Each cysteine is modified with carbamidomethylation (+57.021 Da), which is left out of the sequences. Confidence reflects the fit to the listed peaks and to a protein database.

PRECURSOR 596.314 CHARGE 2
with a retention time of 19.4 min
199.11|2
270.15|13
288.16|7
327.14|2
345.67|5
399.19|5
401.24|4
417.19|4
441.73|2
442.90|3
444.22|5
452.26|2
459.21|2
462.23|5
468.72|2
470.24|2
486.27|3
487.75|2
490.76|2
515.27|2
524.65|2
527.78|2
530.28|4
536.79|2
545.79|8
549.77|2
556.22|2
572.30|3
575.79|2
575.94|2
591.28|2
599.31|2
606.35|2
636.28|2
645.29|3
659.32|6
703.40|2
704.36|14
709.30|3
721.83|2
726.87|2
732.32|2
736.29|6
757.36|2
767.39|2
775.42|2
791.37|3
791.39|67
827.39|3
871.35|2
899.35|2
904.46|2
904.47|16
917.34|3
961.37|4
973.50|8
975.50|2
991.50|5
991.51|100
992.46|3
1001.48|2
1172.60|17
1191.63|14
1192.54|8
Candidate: TVSLSELEWK (almost certain, 99%)
Mods: none | Calculated monoisotopic mass: 1190.6183 Da | Matched intensity: 61% | Taxon: Akkermansia muciniphila | Measured neutral mass: 1190.613 Da | Residues whose order the peaks leave open: E6-L7, E8-K10
Marked peaks:
991.51 y8
791.39 y6
904.47 y7
704.36 y5
270.15 b3-H2O
973.50 y8-H2O
545.79 y9++
288.16 b3
444.22 y3-H2O
462.23 y3
401.24 b4
487.75 y8-NH3++
536.79 y9-H2O++
459.21 internal SELE
599.31 b6-H2O

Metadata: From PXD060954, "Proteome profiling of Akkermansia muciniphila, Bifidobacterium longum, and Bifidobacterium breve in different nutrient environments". The biological source of the sample is Akkermansia muciniphila ATCC BAA-835. Sample details: strain: ATCC BAA-835; treatment: monoculture; medium: BHI base medium; material: cell pellet; time: 24 h. The proteins underwent trypsin digestion. MS used: timsTOF Pro.